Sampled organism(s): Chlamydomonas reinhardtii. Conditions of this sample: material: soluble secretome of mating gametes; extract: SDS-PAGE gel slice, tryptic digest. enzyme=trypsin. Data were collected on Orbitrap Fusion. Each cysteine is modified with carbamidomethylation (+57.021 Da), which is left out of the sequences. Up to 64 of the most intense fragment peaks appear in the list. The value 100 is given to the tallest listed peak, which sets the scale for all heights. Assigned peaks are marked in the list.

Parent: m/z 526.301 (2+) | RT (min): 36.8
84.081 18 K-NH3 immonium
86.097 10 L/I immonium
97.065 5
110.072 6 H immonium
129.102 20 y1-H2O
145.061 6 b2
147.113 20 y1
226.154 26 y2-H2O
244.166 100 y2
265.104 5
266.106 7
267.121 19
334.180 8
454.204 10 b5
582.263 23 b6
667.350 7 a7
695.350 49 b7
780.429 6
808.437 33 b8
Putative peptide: SGATHQLIPK (confidence 60%); alternatively SGATHQLLPK (confidence 30%)
Neutral mass: 1050.587 Da